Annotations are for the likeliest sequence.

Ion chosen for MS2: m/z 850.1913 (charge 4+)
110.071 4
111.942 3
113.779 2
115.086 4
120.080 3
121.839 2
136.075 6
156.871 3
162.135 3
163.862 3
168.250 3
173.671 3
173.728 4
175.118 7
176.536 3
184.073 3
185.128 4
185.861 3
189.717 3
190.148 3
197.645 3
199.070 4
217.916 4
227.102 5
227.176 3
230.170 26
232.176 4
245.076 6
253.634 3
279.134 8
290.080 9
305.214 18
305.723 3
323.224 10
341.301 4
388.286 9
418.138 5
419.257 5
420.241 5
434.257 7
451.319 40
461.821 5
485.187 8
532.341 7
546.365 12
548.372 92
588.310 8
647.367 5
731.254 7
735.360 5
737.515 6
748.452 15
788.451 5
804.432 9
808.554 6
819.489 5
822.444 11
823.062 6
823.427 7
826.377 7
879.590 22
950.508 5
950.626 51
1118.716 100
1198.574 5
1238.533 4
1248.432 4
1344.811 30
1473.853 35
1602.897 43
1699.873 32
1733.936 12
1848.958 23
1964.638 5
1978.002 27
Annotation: 185.128 (int. AL); 227.102 (int. PE); 245.076 (int. DE); 290.080 (int. EC[+57.0215]); 305.214 (whole tag); 418.138 (int. C[+57.0215]EQ); 451.319 (y1); 485.187 (int. PEEE); 548.372 (y2); 731.254 (int. PEEEMD); 737.515 (b1); 748.452 (y4); 808.554 (b2); 819.489 (y5); 879.590 (b3); 950.626 (b4); 1118.716 (b6); 1344.811 (b8); 1473.853 (b9); 1602.897 (b10); 1733.936 (b11); 1848.958 (b12); 1978.002 (b13)
Best hit: [+304.2071]-K[+304.2071]AAAPAPEEEMDEC[+57.0215]EQALAAEPK[+304.2071], 0.99
Precursor error: -0.1 ppm | From protein: Elongation factor 1-gamma (Eef1g, Q9D8N0) | Species: Mus musculus | Observed mass: 3396.736 Da

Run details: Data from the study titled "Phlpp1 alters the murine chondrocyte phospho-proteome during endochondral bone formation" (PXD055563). The sample analysed here came from Mus musculus. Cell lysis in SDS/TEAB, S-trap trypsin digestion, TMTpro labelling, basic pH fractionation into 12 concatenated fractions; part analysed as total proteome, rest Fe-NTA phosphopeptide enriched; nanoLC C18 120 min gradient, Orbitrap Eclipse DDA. Sample details: material: chondrocytes; extract: total protein (unenriched); fraction: 09. The sample was digested using trypsin.